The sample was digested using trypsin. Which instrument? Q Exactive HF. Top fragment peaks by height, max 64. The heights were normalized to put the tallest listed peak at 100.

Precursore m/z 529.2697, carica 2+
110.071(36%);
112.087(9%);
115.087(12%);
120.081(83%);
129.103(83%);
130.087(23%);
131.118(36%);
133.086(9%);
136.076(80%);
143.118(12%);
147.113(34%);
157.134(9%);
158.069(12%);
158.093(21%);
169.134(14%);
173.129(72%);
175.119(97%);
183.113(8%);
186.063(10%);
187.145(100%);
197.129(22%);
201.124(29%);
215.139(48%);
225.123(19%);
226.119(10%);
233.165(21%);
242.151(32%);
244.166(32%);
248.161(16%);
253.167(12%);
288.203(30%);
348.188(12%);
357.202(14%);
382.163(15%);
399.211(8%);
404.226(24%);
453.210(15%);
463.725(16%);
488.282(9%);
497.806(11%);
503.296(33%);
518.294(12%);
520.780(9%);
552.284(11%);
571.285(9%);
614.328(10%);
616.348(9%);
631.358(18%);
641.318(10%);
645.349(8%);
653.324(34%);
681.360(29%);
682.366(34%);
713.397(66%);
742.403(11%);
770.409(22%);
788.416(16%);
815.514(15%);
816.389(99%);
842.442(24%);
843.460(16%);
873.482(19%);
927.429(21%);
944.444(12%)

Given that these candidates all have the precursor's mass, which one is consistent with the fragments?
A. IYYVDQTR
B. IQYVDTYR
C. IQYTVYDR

Option C. Looking at matched b and y ions, we get 3 for A, 5 for B and 7 for C.

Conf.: 0.99
Fragment ions:
816.39  y6
175.12  y1
136.08  immonium Y
653.32  y5
242.15  b2
158.09  y1-NH3
927.43  y7-NH3
225.12  b2-NH3
463.73  y7-H2O 2+
453.21  y3
944.44  y7
552.28  y4
112.09  immonium R-NH3